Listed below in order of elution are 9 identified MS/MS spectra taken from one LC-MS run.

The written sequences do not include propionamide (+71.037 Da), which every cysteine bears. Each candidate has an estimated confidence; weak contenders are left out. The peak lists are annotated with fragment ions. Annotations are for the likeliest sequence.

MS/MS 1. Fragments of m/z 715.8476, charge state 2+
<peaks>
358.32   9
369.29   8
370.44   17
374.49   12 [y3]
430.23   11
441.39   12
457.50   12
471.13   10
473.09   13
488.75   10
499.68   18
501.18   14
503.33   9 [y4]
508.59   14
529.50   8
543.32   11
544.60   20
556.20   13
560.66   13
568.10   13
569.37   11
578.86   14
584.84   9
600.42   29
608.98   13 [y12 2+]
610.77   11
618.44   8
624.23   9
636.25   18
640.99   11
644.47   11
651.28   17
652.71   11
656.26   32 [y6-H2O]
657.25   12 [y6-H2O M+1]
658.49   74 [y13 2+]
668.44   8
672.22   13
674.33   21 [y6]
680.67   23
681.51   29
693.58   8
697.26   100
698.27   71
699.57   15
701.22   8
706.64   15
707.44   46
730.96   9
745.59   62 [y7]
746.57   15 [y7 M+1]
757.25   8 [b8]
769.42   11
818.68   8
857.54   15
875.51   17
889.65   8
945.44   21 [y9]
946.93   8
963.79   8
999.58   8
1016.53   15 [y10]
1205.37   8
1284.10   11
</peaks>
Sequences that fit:
1. DVEAAAEAGNERAK (confidence 0.99)
Formula: C57H95N19O24
Error: +0.6 ppm
Bonds covered: 8 of 13
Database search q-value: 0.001
Neutral mass: 1429.681 Da
Residues the ladder does not order: E3-A4, A6-E7, G9-N10, R12-K14

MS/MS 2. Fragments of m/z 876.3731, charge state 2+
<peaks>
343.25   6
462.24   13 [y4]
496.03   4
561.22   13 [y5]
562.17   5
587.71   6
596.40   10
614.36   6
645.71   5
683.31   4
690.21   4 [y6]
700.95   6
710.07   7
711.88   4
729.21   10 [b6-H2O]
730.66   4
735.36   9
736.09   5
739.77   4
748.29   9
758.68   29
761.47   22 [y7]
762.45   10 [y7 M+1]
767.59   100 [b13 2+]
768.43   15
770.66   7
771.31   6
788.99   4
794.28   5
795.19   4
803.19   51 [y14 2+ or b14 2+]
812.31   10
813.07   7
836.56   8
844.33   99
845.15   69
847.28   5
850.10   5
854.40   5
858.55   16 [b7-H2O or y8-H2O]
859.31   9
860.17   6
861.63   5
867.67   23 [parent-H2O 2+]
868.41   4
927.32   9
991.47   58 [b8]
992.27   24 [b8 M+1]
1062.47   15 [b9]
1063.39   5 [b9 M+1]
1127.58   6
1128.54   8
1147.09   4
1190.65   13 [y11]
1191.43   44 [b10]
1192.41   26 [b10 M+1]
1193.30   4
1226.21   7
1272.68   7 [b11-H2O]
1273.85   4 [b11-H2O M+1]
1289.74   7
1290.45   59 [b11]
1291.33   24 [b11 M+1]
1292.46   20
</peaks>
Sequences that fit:
1. M[Oxidation]ERENAEDAEVKDAE (confidence 0.99)
Formula: C68H110N20O32S
Error: +0.0 ppm
Bonds covered: 6 of 14
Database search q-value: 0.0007
Neutral mass: 1750.732 Da
Residues the ladder does not order: M1-E4, N5-D8, K12-D13, A14-E15

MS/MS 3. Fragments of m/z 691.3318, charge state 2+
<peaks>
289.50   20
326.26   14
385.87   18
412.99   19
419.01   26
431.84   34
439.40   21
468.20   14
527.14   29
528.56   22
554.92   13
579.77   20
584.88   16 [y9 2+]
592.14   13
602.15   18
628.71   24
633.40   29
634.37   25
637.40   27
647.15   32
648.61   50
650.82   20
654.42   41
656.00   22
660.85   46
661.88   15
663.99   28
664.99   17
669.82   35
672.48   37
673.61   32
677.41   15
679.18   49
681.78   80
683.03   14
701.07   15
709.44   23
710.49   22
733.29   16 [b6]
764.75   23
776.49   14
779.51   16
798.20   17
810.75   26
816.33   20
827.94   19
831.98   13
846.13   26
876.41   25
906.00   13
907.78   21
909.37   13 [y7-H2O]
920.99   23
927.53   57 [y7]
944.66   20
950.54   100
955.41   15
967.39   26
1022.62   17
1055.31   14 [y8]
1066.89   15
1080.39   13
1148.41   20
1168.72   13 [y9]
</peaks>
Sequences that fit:
1. NVLQYDNVM[Oxidation]NR (confidence 0.90)
Formula: C57H92N18O20S
Error: +2.5 ppm
Bonds covered: 4 of 10
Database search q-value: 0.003
Neutral mass: 1380.649 Da
Residues the ladder does not order: N1-V2, Y5-D6, N7-R11

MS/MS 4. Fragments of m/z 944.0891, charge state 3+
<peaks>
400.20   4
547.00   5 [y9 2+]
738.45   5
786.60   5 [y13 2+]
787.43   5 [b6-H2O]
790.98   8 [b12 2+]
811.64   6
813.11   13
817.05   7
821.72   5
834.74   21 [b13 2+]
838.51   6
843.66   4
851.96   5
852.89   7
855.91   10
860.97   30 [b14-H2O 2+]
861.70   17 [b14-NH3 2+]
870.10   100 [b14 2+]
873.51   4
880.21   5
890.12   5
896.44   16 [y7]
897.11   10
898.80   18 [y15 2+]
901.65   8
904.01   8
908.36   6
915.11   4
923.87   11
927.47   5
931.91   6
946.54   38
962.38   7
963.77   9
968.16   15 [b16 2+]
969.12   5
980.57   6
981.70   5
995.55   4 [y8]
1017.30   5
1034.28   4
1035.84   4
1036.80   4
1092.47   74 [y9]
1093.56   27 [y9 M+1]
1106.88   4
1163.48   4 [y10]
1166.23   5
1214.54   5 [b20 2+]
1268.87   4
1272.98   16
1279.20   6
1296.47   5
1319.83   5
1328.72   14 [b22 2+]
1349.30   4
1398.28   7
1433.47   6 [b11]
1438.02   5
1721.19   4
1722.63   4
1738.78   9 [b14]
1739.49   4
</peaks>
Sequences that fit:
1. LYDYIHDNPQCM[Oxidation]SAPVDYTNDIR (confidence 0.99)
Formula: C122H180N32O42S2
Error: +2.8 ppm
Bonds covered: 10 of 22
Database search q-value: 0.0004
Neutral mass: 2829.245 Da
Residues the ladder does not order: L1-N8, P9-Q10, D17-N20, D21-I22

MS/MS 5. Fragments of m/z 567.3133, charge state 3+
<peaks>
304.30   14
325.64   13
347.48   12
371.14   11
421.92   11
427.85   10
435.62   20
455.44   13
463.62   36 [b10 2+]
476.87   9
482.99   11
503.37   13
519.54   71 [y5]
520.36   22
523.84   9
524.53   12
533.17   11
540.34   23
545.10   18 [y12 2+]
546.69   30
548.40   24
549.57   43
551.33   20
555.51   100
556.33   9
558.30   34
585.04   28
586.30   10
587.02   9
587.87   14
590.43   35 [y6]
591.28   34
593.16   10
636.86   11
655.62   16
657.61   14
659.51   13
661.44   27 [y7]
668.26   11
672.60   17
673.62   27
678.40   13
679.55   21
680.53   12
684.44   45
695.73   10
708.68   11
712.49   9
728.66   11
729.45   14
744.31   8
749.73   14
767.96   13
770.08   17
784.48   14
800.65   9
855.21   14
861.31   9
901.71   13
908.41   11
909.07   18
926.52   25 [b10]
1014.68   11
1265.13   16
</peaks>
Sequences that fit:
1. QIVTAVADGAIAATAAEK (confidence 0.99)
Formula: C73H126N20O26
Error: +1.7 ppm
Bonds covered: 5 of 17
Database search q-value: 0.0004
Neutral mass: 1698.918 Da
Residues the ladder does not order: Q1-V6, A7-A10, T14-K18

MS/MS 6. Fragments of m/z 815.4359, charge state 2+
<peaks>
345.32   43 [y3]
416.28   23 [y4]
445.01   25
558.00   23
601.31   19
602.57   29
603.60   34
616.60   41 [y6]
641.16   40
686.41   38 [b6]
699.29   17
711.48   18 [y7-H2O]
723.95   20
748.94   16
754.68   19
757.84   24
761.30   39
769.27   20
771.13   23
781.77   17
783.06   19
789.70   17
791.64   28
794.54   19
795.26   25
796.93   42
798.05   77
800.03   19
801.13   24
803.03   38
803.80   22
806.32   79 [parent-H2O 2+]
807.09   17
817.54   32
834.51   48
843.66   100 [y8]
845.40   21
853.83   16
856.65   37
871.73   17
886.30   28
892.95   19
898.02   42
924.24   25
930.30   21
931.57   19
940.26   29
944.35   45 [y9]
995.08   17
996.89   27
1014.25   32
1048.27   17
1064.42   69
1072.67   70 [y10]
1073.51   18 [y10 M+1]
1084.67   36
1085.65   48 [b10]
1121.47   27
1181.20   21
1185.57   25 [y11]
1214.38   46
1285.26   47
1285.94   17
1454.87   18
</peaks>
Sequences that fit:
1. IAEMLQTNLAEAGIR (confidence 0.99)
Formula: C69H120N20O23S
Error: +1.0 ppm
Bonds covered: 8 of 14
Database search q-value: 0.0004
Neutral mass: 1628.857 Da
Residues the ladder does not order: I1-M4, N8-L9, G13-R15

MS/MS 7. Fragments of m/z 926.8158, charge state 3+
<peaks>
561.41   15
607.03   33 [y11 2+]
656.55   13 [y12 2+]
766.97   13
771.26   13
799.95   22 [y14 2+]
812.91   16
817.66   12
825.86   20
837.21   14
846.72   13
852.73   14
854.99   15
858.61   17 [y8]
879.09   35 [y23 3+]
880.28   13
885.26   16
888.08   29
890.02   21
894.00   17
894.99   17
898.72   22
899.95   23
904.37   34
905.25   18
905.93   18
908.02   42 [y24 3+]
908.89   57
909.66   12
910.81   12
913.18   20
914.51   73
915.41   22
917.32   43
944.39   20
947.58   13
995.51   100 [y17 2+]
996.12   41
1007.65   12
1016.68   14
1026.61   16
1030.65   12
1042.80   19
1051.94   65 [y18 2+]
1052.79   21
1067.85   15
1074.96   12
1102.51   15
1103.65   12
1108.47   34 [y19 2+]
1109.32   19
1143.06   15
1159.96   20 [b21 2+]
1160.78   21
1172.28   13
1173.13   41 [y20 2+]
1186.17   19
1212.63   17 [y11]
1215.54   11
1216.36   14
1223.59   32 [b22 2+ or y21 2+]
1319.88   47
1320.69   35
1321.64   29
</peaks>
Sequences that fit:
1. GSSTTELIFEDCIVPKENLLGKEGK (confidence 0.90)
Formula: C121H200N30O42S
Error: +3.5 ppm
Bonds covered: 11 of 24
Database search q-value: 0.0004
Neutral mass: 2777.426 Da
Residues the ladder does not order: S3-T5, F9-D11, C12-I13, P15-E17, N18-G21, K22-K25

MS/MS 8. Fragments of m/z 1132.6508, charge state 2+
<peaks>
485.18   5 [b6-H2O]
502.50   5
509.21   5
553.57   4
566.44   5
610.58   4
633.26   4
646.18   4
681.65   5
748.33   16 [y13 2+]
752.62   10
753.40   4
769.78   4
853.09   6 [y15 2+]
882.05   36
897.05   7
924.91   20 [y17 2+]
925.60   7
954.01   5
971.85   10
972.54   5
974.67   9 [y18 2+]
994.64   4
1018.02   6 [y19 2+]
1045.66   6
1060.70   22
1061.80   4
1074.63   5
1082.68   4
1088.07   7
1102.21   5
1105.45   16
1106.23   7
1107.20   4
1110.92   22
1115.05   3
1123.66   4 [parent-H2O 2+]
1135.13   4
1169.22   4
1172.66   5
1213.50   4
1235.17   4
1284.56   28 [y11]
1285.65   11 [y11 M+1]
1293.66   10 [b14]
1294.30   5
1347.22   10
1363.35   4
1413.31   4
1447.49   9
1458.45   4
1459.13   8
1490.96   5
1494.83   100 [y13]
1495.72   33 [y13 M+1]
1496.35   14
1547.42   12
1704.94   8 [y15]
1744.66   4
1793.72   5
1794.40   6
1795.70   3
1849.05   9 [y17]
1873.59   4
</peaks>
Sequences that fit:
1. TGASVSGPIPLPTDKEVITILR (confidence 0.90)
Formula: C101H174N26O32
Error: +3.7 ppm
Bonds covered: 7 of 21
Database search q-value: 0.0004
Neutral mass: 2263.287 Da
Residues the ladder does not order: T1-A3, S6-G7, P8-I9, P10-L11, P12-D14, K15-R22

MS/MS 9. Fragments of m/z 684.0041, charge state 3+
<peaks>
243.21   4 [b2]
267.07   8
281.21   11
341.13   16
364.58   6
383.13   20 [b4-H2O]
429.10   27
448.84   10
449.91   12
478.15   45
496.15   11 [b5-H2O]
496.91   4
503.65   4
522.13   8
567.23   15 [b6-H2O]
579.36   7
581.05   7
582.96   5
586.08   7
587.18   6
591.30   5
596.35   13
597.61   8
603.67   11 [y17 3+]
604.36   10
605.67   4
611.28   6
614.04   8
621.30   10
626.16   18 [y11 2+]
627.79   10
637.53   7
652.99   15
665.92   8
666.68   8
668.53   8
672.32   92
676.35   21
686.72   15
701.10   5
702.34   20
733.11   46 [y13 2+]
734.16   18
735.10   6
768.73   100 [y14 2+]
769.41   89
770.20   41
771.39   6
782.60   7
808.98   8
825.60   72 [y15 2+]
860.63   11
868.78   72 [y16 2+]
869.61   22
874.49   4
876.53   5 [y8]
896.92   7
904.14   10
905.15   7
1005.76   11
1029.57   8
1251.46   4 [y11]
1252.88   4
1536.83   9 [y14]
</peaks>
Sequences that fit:
1. ELASLADVFVEDAFGSSHR (confidence 0.90)
Formula: C90H136N24O31
Error: +4.9 ppm
Bonds covered: 7 of 18
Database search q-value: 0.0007
Neutral mass: 2048.990 Da
Residues the ladder does not order: E1-L2, D7-V8, F9-E11, D12-R19

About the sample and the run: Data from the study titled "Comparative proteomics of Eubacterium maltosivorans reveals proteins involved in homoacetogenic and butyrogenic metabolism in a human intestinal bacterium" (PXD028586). Sample from Eubacterium maltosivorans. Cells harvested at late exponential phase; in-stage-tip preparation with DTT reduction, acrylamide alkylation, on-tip trypsin digestion on C18 membranes; nanoLC-MS/MS on an LTQ-Orbitrap XL. Conditions of this sample: material: cells; time: late exponential phase. Proteins were digested with trypsin. For these spectra the fragmentation method was CID. MS2 resolution: low (0.5 m/z tolerance).